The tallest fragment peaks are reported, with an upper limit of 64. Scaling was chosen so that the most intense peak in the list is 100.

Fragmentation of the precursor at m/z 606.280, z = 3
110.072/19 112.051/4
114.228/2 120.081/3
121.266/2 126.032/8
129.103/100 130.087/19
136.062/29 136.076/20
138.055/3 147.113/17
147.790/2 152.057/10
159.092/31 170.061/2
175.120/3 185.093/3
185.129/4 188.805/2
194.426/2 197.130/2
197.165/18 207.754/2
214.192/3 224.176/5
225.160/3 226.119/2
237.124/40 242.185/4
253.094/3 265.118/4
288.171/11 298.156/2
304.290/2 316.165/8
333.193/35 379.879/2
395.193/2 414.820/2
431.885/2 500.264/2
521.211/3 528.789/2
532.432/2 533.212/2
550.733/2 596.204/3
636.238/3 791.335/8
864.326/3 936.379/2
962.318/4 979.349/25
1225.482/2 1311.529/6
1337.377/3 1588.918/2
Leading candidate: KITYPDGNHDNNDWK
How sure: 90%
Calculated mass: 1815.8176 Da; Bond coverage: 5 of 14; Species: Exaiptasia diaphana
Annotation:
110.072/19(H immonium) 112.051/4(?)
114.228/2(?) 120.081/3(?)
121.266/2(?) 126.032/8(?)
129.103/100(y1-H2O) 130.087/19(y1-NH3)
136.062/29(?) 136.076/20(Y immonium)
138.055/3(?) 147.113/17(y1)
147.790/2(?) 152.057/10(?)
159.092/31(W immonium) 170.061/2(?)
175.120/3(?) 185.093/3(?)
185.129/4(?) 188.805/2(?)
194.426/2(?) 197.130/2(?)
197.165/18(?) 207.754/2(?)
214.192/3(a2) 224.176/5(b2-H2O)
225.160/3(b2-NH3) 226.119/2(?)
237.124/40(?) 242.185/4(b2)
253.094/3(?) 265.118/4(?)
288.171/11(?) 298.156/2(?)
304.290/2(?) 316.165/8(y2-NH3)
333.193/35(y2) 379.879/2(?)
395.193/2(?) 414.820/2(?)
431.885/2(?) 500.264/2(?)
521.211/3(internal PDGNH) 528.789/2(?)
532.432/2(?) 533.212/2(?)
550.733/2(?) 596.204/3(?)
636.238/3(internal PDGNHD) 791.335/8(y6)
864.326/3(?) 936.379/2(?)
962.318/4(?) 979.349/25(?)
1225.482/2(?) 1311.529/6(y11)
1337.377/3(?) 1588.918/2(?)

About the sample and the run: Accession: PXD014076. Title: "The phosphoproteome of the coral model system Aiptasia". Material from Exaiptasia diaphana was analysed. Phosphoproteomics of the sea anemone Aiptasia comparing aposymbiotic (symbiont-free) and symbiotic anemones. Digest: trypsin. Where isotope peaks gave a fragment's charge, it was converted to its singly charged m/z.